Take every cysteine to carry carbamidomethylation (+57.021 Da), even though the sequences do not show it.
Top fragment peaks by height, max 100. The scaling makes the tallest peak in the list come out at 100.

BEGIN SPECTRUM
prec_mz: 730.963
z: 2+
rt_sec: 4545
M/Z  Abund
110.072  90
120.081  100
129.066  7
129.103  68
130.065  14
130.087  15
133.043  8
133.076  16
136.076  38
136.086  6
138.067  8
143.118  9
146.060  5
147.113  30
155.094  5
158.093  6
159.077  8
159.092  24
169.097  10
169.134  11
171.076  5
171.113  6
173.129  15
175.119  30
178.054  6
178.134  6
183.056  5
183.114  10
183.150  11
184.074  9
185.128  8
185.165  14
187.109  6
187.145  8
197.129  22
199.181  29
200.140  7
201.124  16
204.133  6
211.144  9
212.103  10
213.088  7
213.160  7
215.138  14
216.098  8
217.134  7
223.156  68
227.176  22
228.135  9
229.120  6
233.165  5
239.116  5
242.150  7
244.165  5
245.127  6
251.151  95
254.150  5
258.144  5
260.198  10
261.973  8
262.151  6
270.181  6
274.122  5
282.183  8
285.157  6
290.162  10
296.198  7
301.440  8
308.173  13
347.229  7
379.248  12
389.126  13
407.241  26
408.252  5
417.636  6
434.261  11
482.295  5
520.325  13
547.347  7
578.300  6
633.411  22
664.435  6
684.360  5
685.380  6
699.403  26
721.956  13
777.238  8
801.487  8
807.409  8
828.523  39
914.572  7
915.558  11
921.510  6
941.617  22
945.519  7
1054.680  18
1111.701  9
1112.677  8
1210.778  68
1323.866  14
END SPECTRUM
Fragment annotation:
110.07	immonium H
129.10	y_1-H2O
130.09	y_1-NH3
143.12	int LG-CO
147.11	y_1
169.10	int PA
171.11	int LG
173.13	int LS-CO
183.11	int LS-H2O
183.15	int LP-CO
185.13	int AL
185.17	int VI-CO
199.18	int IL-CO
201.12	int LS
211.14	int LP
213.16	int VI
223.16	a_2
227.18	int IL
251.15	b_2
260.20	y_2
270.18	int LGV
282.18	int LPA
290.16	b_3-H2O
308.17	b_3
347.23	y_3
379.25	a_4
407.24	b_4
434.26	y_4
482.30	int PALLS
520.33	b_5
547.35	y_5
633.41	b_6
721.96	prec-H2O++
801.49	b_8
828.52	y_8
914.57	b_9
941.62	y_9
1054.68	y_10
1210.78	y_12
1323.87	y_13
Assignment: HLGVILPALLSSLK (99%)
Modifications: none
Chemical formula: C69H121N17O17
Bonds covered: 12 of 13
Protein's organism: Danio rerio

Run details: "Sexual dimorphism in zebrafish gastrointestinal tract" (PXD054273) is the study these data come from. Sample species: Danio rerio. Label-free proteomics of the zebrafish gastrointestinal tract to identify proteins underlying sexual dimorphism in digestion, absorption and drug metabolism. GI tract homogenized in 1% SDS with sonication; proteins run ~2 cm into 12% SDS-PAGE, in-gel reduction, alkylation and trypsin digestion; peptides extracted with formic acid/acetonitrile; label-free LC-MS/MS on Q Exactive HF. The sample: material: gastrointestinal tract. Protein digestion was performed with trypsin. MS2 spectra: HCD, acquired on Q Exactive HF.